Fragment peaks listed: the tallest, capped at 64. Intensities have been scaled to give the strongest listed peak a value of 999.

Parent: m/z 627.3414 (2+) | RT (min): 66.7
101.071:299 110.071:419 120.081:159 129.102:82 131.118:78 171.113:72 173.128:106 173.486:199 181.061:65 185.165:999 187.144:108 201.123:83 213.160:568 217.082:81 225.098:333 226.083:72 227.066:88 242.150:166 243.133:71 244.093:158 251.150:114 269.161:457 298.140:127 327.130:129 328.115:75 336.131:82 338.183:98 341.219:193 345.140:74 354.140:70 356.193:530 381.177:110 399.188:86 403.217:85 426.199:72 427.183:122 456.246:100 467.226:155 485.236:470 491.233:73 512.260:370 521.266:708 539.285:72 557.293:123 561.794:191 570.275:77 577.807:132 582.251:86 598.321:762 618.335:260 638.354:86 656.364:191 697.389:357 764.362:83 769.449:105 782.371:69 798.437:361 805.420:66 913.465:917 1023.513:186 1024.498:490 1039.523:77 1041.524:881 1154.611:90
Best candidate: VLQDTVLESHL [almost certain, 99%]
Formula: C55H92N14O19; Calculated monoisotopic mass: 1252.6663 Da; Intensity explained: 85%; Protein: Nucleolar protein 6 (NOL6, Q9H6R4); Protein's organism: Homo sapiens; Precursor neutral mass: 1252.668 Da; Order not shown by the fragments: none
Assignments: 101.071 is imm(Q), 110.071 is imm(H), 173.128 is internal TV-CO, 185.165 is a2, 201.123 is internal TV, 213.160 is b2, 217.082 is internal DT, 225.098 is internal SH, 242.150 is internal LQ, 243.133 is internal LE, 244.093 is internal QD, 251.150 is y2-H2O, 269.161 is y2, 327.130 is internal QDT-H2O, 336.131 is internal ESH-H2O, 338.183 is y3-H2O, 341.219 is b3, 345.140 is internal QDT, 354.140 is internal ESH, 356.193 is y3, 456.246 is b4, 467.226 is y4-H2O, 485.236 is y4, 512.260 is y9-H2O++, 521.266 is y9++, 539.285 is b5-H2O, 557.293 is b5, 561.794 is b10++, 577.807 is y10++, 598.321 is y5, 618.335 is precursor-H2O++, 638.354 is b6-H2O, 656.364 is b6, 697.389 is y6, 769.449 is b7, 798.437 is y7, 913.465 is y8, 1023.513 is y9-H2O, 1024.498 is y9-NH3, 1041.524 is y9, 1154.611 is y10

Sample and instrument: This one is from Homo sapiens. Conditions of this sample: run type: fraction series; strain: SK-N-MC expressing HLA-A*02:01; material: cells; health: Ewing sarcoma; treatment: interferon gamma; dose: 100 IU/mL; time: 24 h; extract: HLA class I peptides (bb7.2 immunoprecipitation); fraction: 2. No protease digestion was performed before the peptides were measured. The instrument was Orbitrap Fusion, and the fragmentation method was HCD.